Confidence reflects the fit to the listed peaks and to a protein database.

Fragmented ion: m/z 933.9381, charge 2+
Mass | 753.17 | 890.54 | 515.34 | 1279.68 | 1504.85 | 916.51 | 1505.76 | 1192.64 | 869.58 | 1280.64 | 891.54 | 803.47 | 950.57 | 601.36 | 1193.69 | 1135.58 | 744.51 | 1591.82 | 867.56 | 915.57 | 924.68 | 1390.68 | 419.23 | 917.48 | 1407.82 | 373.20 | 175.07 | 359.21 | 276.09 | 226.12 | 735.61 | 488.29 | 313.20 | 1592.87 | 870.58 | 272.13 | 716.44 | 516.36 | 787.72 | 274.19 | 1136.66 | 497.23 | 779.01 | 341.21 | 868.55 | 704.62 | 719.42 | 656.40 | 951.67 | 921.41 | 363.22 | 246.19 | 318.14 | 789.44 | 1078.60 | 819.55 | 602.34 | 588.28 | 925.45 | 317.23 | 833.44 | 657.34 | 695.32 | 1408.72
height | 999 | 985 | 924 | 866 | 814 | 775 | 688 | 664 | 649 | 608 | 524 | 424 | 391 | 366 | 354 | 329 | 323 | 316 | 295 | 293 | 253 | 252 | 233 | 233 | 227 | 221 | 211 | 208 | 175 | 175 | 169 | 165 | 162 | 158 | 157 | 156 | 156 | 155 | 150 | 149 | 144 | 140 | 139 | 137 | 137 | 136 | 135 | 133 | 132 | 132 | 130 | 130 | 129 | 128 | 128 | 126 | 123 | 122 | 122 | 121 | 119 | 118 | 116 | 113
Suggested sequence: GAM[+15.9949]SPQSGGQFSDLEIAR (0.99)
Formula: C77H123N23O29S; Monoisotopic mass: 1865.8578 Da; Cleavages seen: 15 of 17; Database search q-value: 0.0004; Measured neutral mass: 1865.862 Da; Stretches of unproven order: G1-M3
Assignments: 175.07 (y(1)) | 246.19 (y(2)) | 276.09 (b(3)) | 341.21 (y(3)-H2O) | 359.21 (y(3)) | 363.22 (b(4)) | 488.29 (y(4)) | 588.28 (b(6)) | 601.36 (y(5)) | 602.34 (y(5) 13C) | 704.62 (y(13)++) | 716.44 (y(6)) | 753.17 (y(14)++) | 789.44 (b(9)) | 803.47 (y(7)) | 950.57 (y(8)) | 951.67 (y(8) 13C) | 1078.60 (y(9)) | 1135.58 (y(10)) | 1136.66 (y(10) 13C) | 1192.64 (y(11)) | 1193.69 (y(11) 13C) | 1279.68 (y(12)) | 1280.64 (y(12) 13C) | 1390.68 (y(13)-NH3) | 1407.82 (y(13)) | 1408.72 (y(13) 13C) | 1504.85 (y(14)) | 1505.76 (y(14) 13C) | 1591.82 (y(15)) | 1592.87 (y(15) 13C)

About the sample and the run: The digestion used trypsin. How were the spectra acquired? On Orbitrap Fusion Lumos, using HCD. Fragment m/z values are accurate only to about 0.5.